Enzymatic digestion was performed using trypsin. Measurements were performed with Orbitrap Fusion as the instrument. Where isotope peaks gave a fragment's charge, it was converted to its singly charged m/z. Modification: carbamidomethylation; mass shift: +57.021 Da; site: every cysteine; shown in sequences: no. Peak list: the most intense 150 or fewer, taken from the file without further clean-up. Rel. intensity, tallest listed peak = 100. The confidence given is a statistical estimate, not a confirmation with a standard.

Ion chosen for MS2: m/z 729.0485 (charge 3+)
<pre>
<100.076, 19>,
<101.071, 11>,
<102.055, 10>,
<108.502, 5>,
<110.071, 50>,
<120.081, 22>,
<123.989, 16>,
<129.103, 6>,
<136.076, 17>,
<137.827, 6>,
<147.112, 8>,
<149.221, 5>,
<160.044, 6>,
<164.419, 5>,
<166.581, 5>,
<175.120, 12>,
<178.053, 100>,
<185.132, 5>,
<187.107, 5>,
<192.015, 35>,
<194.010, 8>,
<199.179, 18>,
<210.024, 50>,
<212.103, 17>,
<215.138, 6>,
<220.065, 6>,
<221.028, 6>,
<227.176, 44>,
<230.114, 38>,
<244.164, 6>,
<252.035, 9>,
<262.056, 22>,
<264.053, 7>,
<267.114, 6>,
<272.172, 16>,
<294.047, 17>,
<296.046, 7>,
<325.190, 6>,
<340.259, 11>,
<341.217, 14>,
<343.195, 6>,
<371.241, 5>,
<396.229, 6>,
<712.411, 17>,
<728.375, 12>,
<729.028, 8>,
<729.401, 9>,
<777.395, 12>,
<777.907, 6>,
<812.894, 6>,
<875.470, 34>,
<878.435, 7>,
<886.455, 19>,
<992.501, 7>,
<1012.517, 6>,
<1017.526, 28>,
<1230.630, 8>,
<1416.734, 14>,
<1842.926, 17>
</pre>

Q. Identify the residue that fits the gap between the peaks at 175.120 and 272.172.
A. Delta = 97.052; match: proline (P) (residue mass 97.053).

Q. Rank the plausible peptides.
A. GATLAFAHGFSIHYNQVVPR
Confidence: 0.99
Close rivals: nothing close

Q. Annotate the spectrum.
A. 101.071 -> a2 | 110.071 -> immonium H | 120.081 -> immonium F | 136.076 -> immonium Y | 175.120 -> y1 | 212.103 -> b3-H2O | 230.114 -> b3 | 272.172 -> y2 | 325.190 -> b4-H2O | 343.195 -> b4 | 371.241 -> y3 | 396.229 -> b5-H2O | 712.411 -> y6 | 777.395 -> y13²⁺ | 875.470 -> y7 | 886.455 -> y15²⁺ | 1012.517 -> y8 | 1416.734 -> y12 | 1842.926 -> y16